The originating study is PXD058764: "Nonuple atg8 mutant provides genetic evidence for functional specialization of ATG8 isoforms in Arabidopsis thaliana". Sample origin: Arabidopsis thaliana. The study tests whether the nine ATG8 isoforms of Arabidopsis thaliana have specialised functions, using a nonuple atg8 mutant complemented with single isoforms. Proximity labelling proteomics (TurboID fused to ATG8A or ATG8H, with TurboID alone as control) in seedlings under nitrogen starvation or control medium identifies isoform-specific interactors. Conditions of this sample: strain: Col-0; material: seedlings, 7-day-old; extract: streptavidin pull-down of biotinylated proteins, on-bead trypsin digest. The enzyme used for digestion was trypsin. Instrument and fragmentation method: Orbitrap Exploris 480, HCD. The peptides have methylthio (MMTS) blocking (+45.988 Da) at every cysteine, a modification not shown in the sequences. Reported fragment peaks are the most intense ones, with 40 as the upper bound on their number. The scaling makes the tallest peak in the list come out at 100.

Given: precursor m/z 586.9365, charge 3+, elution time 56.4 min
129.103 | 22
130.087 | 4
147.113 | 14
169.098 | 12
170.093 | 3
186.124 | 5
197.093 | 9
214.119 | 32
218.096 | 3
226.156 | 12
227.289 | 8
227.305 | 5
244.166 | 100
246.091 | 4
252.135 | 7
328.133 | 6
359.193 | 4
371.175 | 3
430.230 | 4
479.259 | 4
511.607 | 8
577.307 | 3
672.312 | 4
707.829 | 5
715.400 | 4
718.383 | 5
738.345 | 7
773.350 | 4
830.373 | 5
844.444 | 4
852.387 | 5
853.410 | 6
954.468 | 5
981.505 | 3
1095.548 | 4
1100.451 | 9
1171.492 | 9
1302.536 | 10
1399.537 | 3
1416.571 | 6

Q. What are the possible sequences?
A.
  VNMACVNHETGVVDPK | 99%

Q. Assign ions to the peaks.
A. 129.103 = y1-18 | 130.087 = y1-17 | 147.113 = y1 | 186.124 = a2 | 197.093 = b2-17 | 214.119 = b2 | 218.096 = internal-NM-28 | 226.156 = y2-18 | 244.166 = y2 | 246.091 = internal-NM | 328.133 = b3-17 | 359.193 = y3 | 672.312 = y12^2+ | 707.829 = y13^2+ | 715.400 = y7 | 773.350 = y14^2+ | 830.373 = y15^2+ | 844.444 = y8 | 981.505 = y9 | 1095.548 = y10

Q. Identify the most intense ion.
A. Identity of m/z 244.166: y2 - the last 2 residues (PK), charge 1+.